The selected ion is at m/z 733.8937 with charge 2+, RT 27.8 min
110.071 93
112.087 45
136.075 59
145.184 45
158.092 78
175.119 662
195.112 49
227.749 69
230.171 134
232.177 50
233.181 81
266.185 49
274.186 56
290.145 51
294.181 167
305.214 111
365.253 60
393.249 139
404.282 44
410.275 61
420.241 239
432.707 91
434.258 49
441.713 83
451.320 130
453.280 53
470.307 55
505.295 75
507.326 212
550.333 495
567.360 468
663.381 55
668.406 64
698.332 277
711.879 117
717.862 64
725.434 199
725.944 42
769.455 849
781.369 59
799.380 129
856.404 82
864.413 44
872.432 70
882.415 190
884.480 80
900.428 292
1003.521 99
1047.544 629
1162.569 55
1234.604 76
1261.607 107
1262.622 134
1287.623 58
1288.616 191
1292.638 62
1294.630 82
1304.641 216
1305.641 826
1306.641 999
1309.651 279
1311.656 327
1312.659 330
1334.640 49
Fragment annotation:
175.119	y1 +R
274.186	y2 +V
470.307	y4 +PV
567.360	y5 +P
668.406	y6 +T
769.455	y7 +T
884.480	y8 +D
1047.544	y9 +Y
420.241	b1 +(tmtpro)-D
698.332	b3 +YD
799.380	b4 +T
900.428	b5 +T
158.092	y1-NH3
453.280	y4-NH3
550.333	y5-NH3
781.369	b4-H2O
882.415	b5-H2O
872.432	a5
195.112	internal PP
294.181	internal PPV
393.249	internal PPVV
112.087	imm. R-NH3
136.075	imm. Y
305.214	tag ion
Putative peptide: (tmtpro)-DYDTTPPVVR
Chance of being right: 99%
Molecular formula: C59[13C]7H104N14[15N]2O21; Monoisotopic mass: 1465.7737 Da; Matched intensity: 48%; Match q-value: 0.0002; Neutral mass: 1465.773 Da

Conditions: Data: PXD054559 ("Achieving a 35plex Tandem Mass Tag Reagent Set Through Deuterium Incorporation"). Sample origin: Homo sapiens. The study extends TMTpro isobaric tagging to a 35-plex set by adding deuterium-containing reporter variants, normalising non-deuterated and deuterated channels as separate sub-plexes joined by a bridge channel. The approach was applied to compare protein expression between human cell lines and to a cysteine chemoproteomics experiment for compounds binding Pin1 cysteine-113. Enzyme used for proteolysis: trypsin. Ion dissociation was performed by HCD.